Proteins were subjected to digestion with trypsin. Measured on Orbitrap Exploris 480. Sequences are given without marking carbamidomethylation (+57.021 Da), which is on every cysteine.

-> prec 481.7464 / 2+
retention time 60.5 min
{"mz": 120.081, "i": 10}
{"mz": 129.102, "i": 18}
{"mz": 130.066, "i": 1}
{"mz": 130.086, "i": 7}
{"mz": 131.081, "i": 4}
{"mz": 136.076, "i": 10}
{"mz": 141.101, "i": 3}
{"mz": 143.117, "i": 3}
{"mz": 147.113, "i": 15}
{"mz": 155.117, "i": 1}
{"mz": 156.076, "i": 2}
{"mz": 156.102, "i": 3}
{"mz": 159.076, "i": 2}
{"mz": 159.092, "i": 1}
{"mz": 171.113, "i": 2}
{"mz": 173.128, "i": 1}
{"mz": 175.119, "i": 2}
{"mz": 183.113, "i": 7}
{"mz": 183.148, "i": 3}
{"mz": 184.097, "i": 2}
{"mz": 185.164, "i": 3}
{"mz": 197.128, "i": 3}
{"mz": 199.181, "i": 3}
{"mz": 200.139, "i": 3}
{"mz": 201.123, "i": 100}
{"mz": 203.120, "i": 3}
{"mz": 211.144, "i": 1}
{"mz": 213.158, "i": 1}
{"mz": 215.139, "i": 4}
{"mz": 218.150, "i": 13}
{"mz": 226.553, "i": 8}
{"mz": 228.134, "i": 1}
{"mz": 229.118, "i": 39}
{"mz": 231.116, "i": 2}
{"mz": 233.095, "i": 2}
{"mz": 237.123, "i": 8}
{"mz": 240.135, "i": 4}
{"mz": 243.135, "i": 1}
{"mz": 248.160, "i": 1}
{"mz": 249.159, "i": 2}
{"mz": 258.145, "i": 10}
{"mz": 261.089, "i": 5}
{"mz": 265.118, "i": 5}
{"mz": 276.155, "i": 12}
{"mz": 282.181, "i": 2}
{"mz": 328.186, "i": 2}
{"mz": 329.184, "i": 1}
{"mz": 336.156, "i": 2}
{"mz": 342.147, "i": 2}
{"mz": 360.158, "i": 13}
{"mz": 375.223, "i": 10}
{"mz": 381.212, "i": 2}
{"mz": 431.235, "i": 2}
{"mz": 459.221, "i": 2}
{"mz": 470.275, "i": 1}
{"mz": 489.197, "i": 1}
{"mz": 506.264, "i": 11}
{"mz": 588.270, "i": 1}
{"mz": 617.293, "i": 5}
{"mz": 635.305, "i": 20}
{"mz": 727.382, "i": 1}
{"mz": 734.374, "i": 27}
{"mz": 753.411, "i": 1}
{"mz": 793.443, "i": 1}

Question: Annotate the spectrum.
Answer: 129.102 y1-H2O, 130.086 y1-NH3, 147.113 y1, 185.164 int(LV-CO), 201.123 a2, 203.120 int(MV-CO), 213.158 int(LV), 229.118 b2, 231.116 int(MV), 233.095 int(EM-CO), 258.145 y2-H2O, 261.089 int(EM), 276.155 y2, 328.186 b3, 342.147 int(VEM-H2O), 360.158 int(VEM), 375.223 y3, 489.197 int(EMVE), 506.264 y4, 588.270 b5, 617.293 y5-H2O, 635.305 y5, 734.374 y6

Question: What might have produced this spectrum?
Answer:
- DLVEMVEK	99%

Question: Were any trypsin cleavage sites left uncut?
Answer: None were missed.

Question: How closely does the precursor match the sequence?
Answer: That is an error of -0.8 ppm, since the calculated m/z is 481.7468.

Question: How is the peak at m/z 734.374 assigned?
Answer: The ion at m/z 734.374 is y6, corresponding to the last 6 residues (VEMVEK), charge 1+.

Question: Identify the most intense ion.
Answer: m/z 201.123 is a2: the first 2 residues (DL), charge 1+, minus CO.